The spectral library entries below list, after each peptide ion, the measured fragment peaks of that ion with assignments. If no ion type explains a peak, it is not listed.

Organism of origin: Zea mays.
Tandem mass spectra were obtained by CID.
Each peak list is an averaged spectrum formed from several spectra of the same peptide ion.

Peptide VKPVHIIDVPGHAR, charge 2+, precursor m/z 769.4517
334.181,10 <internal-PVH>
447.264,19 <internal-PVHI>
537.280,14 <y5>
557.802,21 <y10++>
561.346,13 <b5>
636.347,23 <y6>
655.860,100 <y12++>
674.428,15 <b6>
751.380,27 <y7>
787.512,12 <b7>
864.457,59 <y8>
902.536,11 <b8>
903.528,2 <b8 13C>
977.539,21 <y9>
1001.583,2 <b9>
1114.597,9 <y10>
1115.602,10 <y10 13C>
1310.726,6 <y12>
Certainty: 0.99